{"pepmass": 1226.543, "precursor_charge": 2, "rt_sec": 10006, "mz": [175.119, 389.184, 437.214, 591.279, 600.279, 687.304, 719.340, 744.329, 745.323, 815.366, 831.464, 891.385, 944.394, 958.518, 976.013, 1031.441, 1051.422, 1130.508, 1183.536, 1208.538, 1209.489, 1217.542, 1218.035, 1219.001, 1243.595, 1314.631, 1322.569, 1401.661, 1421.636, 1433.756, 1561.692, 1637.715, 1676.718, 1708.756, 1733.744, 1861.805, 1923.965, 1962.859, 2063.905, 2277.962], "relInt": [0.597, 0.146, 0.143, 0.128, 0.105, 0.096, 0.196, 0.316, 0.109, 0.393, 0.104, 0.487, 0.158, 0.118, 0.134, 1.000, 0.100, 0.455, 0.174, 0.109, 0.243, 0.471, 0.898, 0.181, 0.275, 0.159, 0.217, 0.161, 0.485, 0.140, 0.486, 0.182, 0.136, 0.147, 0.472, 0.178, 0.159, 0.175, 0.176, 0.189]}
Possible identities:
1) KMETTQGDC[+57.0215]SALVSEAGSYFDR - very high
Mods: carbamidomethylation on C9; Elemental formula: C101H158N28O39S2; Matched intensity: 87%; Stretches of unproven order: K1-E3, S14-E15, F20-D21
What each peak is: 175.119 is y1, 437.214 is y3, 600.279 is y4, 687.304 is y5, 744.329 is y6, 815.366 is y7, 1031.441 is y9, 1130.508 is y10, 1243.595 is y11, 1314.631 is y12, 1401.661 is y13, 1561.692 is y14, 1676.718 is y15, 1733.744 is y16, 1861.805 is y17, 1962.859 is y18, 2063.905 is y19, 389.184 is b3, 591.279 is b5, 719.340 is b6, 891.385 is b8, 1051.422 is b9, 1209.489 is b11, 1322.569 is b12, 1421.636 is b13, 1637.715 is b15, 1708.756 is b16, 2277.962 is b21, 1217.542 is parent-H2O(2+), 1218.035 is parent-NH3(2+)

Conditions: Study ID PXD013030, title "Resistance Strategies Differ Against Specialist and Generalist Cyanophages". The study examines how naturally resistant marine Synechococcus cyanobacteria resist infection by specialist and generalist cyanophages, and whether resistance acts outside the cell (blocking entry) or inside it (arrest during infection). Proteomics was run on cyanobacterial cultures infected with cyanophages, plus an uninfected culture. Experimental condition: organism: Synechococcus; treatment: cyanophage infection. For digestion, trypsin was used. Spectra were recorded on Q Exactive using HCD fragmentation.